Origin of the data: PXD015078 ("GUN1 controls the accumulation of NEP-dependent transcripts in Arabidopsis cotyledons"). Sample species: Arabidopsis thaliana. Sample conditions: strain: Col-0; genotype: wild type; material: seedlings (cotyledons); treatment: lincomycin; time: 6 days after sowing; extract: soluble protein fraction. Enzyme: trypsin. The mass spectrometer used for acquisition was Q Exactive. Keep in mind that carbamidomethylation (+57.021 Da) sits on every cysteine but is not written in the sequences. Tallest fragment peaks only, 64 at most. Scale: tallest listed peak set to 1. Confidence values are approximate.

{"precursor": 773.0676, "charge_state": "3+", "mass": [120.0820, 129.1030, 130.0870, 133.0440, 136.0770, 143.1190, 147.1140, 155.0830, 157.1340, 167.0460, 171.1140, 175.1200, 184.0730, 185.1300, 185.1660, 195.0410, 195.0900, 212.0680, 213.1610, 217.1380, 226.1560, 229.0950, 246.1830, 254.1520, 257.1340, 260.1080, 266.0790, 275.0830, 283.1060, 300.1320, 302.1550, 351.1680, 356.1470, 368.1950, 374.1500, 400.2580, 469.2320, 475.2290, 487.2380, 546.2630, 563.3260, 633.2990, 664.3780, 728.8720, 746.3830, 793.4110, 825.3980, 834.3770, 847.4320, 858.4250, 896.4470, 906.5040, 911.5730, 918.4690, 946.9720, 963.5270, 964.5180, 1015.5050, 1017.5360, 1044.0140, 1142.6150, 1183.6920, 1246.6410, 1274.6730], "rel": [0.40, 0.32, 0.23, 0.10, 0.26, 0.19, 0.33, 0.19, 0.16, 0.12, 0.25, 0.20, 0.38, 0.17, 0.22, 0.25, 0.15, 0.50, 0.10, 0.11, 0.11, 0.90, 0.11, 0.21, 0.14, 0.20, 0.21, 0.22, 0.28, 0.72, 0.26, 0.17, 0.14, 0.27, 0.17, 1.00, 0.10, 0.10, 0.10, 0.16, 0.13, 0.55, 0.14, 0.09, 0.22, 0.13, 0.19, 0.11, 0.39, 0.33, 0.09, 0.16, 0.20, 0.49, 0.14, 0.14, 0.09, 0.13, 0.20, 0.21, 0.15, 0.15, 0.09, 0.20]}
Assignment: AVMISTPEEITQVATISANGER
Certainty: firm, 99%
Modified residues: none | Calculated mass: 2316.1631 Da | Precursor mass error: +7.7 ppm | Intensity explained: 22% | Bond coverage: 11 of 21 | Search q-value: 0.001 | Measured neutral mass: 2316.181 Da | Order not shown by the fragments: A1-V2, I4-I10, T11-Q12, N19-E21
Annotated peaks:
* 633.30 = y6
* 918.47 = y9
* 847.43 = y8
* 302.16 = b3
* 171.11 = b2
* 746.38 = y7
* 1017.54 = y10
* 175.12 = y1
* 143.12 = a2
* 546.26 = y5
* 356.15 = internal PEE
* 469.23 = internal PEEI
* 475.23 = y4
* 1246.64 = y12